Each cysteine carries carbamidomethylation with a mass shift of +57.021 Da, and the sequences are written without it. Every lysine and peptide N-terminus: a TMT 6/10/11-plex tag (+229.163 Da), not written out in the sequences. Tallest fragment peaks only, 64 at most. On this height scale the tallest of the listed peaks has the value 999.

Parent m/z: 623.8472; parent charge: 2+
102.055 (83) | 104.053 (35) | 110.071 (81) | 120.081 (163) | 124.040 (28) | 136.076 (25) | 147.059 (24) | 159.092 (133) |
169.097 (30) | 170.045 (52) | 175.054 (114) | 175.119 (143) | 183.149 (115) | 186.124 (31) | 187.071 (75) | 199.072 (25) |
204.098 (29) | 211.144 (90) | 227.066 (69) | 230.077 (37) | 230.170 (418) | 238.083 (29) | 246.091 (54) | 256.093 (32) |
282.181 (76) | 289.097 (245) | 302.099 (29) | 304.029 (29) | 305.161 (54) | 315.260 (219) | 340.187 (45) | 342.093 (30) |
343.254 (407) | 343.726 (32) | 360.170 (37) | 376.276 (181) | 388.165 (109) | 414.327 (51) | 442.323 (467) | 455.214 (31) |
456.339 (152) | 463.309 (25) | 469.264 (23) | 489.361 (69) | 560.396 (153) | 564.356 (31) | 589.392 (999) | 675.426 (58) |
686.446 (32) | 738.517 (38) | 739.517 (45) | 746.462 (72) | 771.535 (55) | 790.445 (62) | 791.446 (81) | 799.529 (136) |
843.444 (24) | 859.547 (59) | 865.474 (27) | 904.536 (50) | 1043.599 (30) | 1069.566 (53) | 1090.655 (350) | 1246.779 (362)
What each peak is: 204.10 y2, 343.25 b1, 442.32 b2, 589.39 b3, 686.45 b4, 799.53 b5, 1043.60 b7, 187.07 y2-NH3, 302.10 y3-NH3, 315.26 a1, 414.33 a2, 771.54 a5, 340.19 int PLE, 455.21 int PLED, 102.06 imm. E, 120.08 imm. F, 230.17 whole tag
Peptide: LVFPLEDNA, 0.95
Theoretical neutral mass: 1245.6808 Da
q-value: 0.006
Protein match: Sodium/hydrogen exchanger 7 (SLC9A7, Q96T83)
Protein's organism: Homo sapiens
Measured neutral mass: 1245.680 Da

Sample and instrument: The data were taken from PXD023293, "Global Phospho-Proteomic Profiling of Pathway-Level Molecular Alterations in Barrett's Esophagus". Material from Homo sapiens was analysed. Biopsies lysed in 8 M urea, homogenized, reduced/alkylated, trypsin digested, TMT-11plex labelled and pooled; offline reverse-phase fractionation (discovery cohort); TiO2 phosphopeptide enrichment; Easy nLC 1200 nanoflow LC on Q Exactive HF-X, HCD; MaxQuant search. Recorded for this sample: material: esophageal biopsy; multiplexed: Barrett's esophagus, paired adjacent normal and non-Barrett's control biopsies. The digesting enzyme was trypsin. Measured on Q Exactive HF-X. These are deconvoluted peaks, so an ion of higher charge, the precursor included, can appear at its 1+ m/z.